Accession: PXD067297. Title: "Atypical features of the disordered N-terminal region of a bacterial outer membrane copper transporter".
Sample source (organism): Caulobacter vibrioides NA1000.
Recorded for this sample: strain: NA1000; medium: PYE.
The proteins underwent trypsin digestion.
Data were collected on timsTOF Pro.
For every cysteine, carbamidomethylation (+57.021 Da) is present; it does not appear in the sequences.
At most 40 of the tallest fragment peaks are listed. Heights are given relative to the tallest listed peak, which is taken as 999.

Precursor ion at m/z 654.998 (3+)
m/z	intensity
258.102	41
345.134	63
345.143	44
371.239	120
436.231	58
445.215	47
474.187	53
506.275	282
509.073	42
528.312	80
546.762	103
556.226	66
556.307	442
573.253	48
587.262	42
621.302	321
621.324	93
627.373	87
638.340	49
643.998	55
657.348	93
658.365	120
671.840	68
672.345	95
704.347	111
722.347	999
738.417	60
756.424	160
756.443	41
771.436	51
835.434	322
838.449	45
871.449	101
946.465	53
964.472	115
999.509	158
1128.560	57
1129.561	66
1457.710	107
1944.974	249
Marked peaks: y3-CH4SO 371.239, b8 2+ 436.231, y4 506.275, a5 528.312, y9 2+ 546.762, b5 556.307, y5 621.302, b11 2+ 621.324, b6-NH3 638.340, b12 2+ 671.840, y12-CH4SO 2+ 672.345, y12 2+ 704.347, y6 722.347, b7-H2O 738.417, b7 756.424, y7-CH4SO 771.436, y7 835.434, b8 871.449, y8-H2O 946.465, y8 964.472, b9 999.509, b10 1128.560, b10 isotope 1129.561, b13 1457.710
Proposed peptide: KNDVVVTDQELTDAIM(+15.99)R
Confidence in the match: 0.99
PTMs: oxidation on M16; Chemical formula: C81H139N23O31S; Share of listed intensity explained: 78%; Backbone bonds with an ion: 8 of 16; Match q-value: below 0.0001; Protein match: Trigger factor (tig, B8GX17); Location: 369-385; Species: Caulobacter vibrioides; Order taken from the database: K1-V5, V6-T7, A14-R17